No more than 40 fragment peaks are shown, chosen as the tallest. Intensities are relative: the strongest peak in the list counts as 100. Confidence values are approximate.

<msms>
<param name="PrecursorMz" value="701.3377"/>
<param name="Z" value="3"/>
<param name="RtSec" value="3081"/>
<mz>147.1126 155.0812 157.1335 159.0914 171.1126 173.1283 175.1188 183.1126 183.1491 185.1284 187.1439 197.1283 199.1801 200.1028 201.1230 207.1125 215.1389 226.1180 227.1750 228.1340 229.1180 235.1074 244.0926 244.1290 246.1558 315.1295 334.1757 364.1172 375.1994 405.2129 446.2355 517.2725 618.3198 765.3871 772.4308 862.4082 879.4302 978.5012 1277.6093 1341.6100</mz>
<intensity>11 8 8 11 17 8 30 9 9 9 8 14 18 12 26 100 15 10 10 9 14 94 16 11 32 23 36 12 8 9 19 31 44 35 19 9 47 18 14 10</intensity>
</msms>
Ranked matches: {"SFVAGADISEM[Oxidation]VNFTAAEAR": "confident, 99%"}
Modifications: oxidation on M11 | Share of listed intensity explained: 83% | Bond coverage: 13 of 19 | Source protein: short-chain-enoyl-CoA hydratase (crt, C7G753) | Position in protein: 68-87 | Organism: Roseburia intestinalis | Observed mass: 2100.991 Da | Order not fixed by the main ion series: S1-F2, G5-I8, S9-M11
Matched peaks: 175.1188 (y1), 246.1558 (y2), 375.1994 (y3), 446.2355 (y4), 517.2725 (y5), 618.3198 (y6), 765.3871 (y7), 879.4302 (y8), 978.5012 (y9), 1341.6100 (y12), 235.1074 (b2), 334.1757 (b3), 405.2129 (b4), 862.4082 (y8-NH3), 1277.6093 (y12-CH4SO), 207.1125 (a2), 171.1126 (int(VA)), 173.1283 (int(IS-CO)), 183.1126 (int(IS-H2O)), 200.1028 (int(AGA)), 201.1230 (int(IS)), 226.1180 (int(TAA-H2O)), 228.1340 (int(VAG)), 229.1180 (int(DI)), 244.0926 (int(GAD)), 244.1290 (int(TAA)), 315.1295 (int(AGAD)), 364.1172 (int(SEM[Oxidation]))

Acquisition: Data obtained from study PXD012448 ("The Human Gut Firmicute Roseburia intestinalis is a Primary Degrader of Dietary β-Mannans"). Derived from Roseburia intestinalis L1-82. Sample details: strain: L1-82; genome: PRJNA30005; medium: YCFA with 0.5% glucose; time: mid-exponential phase. Digestion was done with trypsin. Instrument used: Q Exactive. Fragmentation used: HCD.